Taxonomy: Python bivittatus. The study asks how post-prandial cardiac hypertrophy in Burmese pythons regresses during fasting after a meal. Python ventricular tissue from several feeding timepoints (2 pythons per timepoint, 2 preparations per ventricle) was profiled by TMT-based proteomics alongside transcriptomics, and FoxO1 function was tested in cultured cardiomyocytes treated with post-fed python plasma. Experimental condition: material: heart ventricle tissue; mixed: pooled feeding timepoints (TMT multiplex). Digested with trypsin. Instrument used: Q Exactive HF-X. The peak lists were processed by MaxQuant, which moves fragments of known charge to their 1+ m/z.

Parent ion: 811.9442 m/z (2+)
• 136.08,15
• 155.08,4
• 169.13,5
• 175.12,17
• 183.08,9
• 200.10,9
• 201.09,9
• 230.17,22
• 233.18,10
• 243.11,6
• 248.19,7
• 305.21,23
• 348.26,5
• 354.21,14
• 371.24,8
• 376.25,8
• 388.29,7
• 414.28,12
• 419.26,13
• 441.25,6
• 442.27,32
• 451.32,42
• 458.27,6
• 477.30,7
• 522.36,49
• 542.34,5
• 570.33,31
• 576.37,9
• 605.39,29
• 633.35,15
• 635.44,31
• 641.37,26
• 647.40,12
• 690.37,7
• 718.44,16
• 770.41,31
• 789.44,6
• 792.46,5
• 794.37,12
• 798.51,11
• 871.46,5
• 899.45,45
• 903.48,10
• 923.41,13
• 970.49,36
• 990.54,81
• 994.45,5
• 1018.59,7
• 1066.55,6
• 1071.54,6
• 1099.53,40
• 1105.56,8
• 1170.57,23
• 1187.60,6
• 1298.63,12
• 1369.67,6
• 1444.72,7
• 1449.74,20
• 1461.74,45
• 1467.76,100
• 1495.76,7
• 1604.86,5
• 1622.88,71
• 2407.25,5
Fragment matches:
| m/z | ion |
|---|---|
| 136.08 | Y immonium |
| 175.12 | y(1) |
| 305.21 | cleaved tag |
| 354.21 | y(3)-NH3 |
| 371.24 | y(3) |
| 419.26 | b(1) |
| 441.25 | y(4)-NH3 |
| 458.27 | y(4) |
| 633.35 | b(3) |
| 690.37 | b(4) |
| 789.44 | b(5) |
| 903.48 | b(6) |
| 990.54 | y(9) |
| 1066.55 | b(7) |
| 1105.56 | y(10) |
| 1187.60 | y(11)-NH3 |
| 1622.88 | prec |
Possible sequences:
* (+304.21)-NVN(+0.98)GVNYVSPVR	firm
Mods: a TMTpro tag on the N-terminus and deamidation on N3 | Theoretical neutral mass: 1621.8749 Da | Order not fixed by the main ion series: P10-V11